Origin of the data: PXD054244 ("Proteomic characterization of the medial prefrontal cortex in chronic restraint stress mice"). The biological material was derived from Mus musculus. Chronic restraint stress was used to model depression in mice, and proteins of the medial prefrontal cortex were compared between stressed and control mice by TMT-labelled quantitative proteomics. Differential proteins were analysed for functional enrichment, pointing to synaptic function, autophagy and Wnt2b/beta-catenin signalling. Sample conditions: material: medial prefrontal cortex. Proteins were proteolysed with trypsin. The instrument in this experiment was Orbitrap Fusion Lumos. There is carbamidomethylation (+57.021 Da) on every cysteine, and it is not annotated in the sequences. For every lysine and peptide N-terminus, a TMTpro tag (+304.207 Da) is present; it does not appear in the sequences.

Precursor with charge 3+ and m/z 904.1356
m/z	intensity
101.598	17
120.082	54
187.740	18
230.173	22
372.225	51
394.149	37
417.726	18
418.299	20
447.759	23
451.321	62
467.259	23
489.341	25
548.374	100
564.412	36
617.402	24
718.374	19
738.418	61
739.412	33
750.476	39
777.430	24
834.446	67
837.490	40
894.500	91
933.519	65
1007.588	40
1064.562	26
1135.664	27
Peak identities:
  451.321 y1 +K
  564.412 y2 +L
  750.476 y4 +AD
  418.299 b1 +L
  489.341 b2 +A
  617.402 b3 +Q
  777.430 b4 +C
  834.446 b5 +G
  933.519 b6 +V
  1064.562 b7 +M
  120.082 immonium F
Suggested sequence: LAQCGVMFDFLDCVADLK - 99%
Calculated mass: 2709.3825 Da
Explained intensity: 42%
From protein: Serine/threonine-protein phosphatase 2A 56 kDa regulatory subunit beta isoform (Ppp2r5b, Q6PD28)
Order taken from the database: F8-V14, A15-D16
Likely also present: FTANVGIQIVGDDLTVTNPK/3 at m/z 904.19, with y2 548.374, b4 738.418, b5 837.490, b6 894.500, b7 1007.588